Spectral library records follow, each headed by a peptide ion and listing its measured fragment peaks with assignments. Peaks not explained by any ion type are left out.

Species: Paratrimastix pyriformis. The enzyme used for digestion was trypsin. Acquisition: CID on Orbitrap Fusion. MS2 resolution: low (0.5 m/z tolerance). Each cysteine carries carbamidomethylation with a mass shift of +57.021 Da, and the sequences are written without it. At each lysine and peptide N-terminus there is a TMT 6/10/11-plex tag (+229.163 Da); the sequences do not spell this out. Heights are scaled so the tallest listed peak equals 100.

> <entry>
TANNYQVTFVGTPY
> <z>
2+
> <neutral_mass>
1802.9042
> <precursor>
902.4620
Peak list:
279.2[40] y2,
419.2[9] y4-H2O,
437.2[8] y4,
683.2[8] y6,
793.6[5] b5,
893.5[100] precursor-H2O++,
1020.5[11] b7,
1121.6[7] b8,
1268.8[15] b9,
1367.8[40] b10,
1424.9[6] b11,
1525.8[67] b12,
1526.8[13] b12 13C
//
Certainty: firm

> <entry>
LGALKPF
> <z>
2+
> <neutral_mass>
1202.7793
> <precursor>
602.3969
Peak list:
263.2[3] y2,
315.4[5] a1,
343.3[10] b1,
400.4[5] b2,
443.3[3] a3,
471.4[100] b3,
472.3[4] b3 13C,
519.9[3] b6++,
584.5[9] b4,
593.4[4] precursor-H2O++,
620.3[4] y3,
733.5[6] y4,
786.5[5] y5-H2O,
804.5[4] y5,
861.6[22] y6,
941.6[3] b5
//
Certainty: firm